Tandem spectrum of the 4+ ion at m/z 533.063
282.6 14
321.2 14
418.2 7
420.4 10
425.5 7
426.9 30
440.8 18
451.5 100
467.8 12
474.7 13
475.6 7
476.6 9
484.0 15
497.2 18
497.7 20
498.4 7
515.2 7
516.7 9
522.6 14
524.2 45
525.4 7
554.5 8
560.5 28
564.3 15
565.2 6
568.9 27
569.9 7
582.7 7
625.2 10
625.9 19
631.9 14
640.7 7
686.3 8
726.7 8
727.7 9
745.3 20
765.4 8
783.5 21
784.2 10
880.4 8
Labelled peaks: {"451.5": "y1", "568.9": "y8^2", "783.5": "b13^2", "497.7": "b7^2", "625.9": "y9^2", "564.3": "y2", "631.9": "b10-18^2", "727.7": "y11^2", "880.4": "b6", "640.7": "b10^2", "425.5": "y5^2", "565.2": "y2 M+1"}
Interpretation: [TMTpro]-WAGGGFLSTVGDLLK[TMTpro]
Posterior probability: 0.99
Bonds covered: 6 of 14; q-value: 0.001; From protein: Serine beta-lactamase-like protein LACTB, mitochondrial (Lactb, Q9EP89); Location: 399-413; Order not fixed by the main ion series: W1-G4, G5-F6, S8-V10, G11-L13

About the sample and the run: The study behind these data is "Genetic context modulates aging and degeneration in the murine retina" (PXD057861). organism=Mus musculus. The sample: material: retina; mixed conditions: nine mouse strains at 4, 12 and 18 months, both sexes, plus pooled carrier channel. Digestion: trypsin. For these measurements the instrument was Orbitrap Eclipse and fragmentation was done by CID. MS2 resolution: low (0.5 m/z tolerance).